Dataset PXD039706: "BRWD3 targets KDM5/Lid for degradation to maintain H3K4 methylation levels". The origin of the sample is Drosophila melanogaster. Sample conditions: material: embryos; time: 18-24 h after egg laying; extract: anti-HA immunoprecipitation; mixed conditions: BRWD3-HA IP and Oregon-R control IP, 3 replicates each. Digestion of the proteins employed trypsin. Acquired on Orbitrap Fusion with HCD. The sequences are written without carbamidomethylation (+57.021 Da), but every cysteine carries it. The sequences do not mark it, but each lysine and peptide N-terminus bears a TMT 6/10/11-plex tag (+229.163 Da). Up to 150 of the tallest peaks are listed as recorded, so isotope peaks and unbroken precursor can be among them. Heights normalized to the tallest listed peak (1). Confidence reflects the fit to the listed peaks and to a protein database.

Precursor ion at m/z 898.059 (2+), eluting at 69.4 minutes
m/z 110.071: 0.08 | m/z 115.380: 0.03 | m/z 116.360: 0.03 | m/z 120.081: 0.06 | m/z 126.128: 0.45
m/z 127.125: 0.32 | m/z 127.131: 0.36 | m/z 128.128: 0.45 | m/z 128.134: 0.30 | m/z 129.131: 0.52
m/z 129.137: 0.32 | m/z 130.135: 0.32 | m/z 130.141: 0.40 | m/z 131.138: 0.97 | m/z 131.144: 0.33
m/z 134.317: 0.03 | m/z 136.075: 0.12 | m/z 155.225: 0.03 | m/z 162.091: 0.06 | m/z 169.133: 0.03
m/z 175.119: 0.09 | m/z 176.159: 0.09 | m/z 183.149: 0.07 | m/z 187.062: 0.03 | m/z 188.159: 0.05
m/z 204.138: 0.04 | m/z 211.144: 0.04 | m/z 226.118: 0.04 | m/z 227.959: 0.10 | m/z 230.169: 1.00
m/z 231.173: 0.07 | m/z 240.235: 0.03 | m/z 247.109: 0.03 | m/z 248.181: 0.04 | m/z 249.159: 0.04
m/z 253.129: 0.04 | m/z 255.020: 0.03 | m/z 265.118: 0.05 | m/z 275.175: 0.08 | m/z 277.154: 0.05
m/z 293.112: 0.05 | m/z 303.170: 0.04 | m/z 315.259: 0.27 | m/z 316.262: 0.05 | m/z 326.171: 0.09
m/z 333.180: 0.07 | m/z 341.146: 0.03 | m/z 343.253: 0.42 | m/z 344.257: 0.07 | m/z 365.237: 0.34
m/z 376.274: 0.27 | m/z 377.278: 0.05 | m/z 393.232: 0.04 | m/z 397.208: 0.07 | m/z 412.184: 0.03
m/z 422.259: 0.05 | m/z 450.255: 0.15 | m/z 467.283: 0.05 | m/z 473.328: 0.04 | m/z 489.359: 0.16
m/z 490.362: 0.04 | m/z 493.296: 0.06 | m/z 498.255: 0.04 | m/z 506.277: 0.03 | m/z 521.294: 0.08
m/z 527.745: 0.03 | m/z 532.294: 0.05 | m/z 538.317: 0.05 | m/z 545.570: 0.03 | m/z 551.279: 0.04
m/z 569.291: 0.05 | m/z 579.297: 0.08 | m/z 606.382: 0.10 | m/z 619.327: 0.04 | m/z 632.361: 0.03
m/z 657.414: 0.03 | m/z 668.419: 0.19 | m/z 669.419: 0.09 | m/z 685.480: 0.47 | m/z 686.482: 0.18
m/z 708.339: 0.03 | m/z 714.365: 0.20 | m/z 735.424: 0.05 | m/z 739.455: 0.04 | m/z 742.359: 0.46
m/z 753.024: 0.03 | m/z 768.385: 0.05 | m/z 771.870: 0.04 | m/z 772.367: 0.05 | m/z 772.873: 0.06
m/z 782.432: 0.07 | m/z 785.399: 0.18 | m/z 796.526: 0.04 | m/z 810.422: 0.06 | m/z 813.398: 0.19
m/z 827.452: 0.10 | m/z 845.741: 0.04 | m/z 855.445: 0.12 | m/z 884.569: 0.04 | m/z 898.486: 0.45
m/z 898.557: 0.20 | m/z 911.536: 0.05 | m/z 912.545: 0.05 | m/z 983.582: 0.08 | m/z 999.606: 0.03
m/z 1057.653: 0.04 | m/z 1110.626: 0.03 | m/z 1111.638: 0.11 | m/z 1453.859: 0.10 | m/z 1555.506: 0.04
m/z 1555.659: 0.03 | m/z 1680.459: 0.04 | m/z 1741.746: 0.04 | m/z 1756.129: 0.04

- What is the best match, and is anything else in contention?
  LPLDATAAQPVIK, 0.99

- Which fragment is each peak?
  reporter (126.128) | reporter (127.125) | reporter (127.131) | reporter (128.128) | reporter (128.134) | reporter (129.131) | reporter (129.137) | reporter (130.135) | reporter (130.141) | reporter (131.138) | reporter (131.144) | intact tag (230.169) | intact tag 13C (231.173) | a1 (315.259) | a1 13C (316.262) | int(PLD) (326.171) | b1 (343.253) | b1 13C (344.257) | y1 (376.274) | y1 13C (377.278) | int(PLDA) (397.208) | y2 (489.359) | y2 13C (490.362) | int(PLDAT) (498.255) | int(PLDATA) (569.291) | b4 (668.419) | b4 13C (669.419) | y4 (685.480) | y4 13C (686.482) | b5 (739.455) | y6 (884.569) | b7 (911.536) | b7 13C (912.545) | b9 (1110.626)

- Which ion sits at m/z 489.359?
  m/z 489.359 corresponds to y2, i.e. the last 2 residues (IK), charge 1+.

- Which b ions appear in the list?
  b1, b4, b5, b7 and b9.

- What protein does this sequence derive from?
  Proteasome assembly chaperone 1 (PSMG1, Q9VNI4), residues 198 to 210.

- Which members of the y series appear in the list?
  y1, y2, y4 and y6.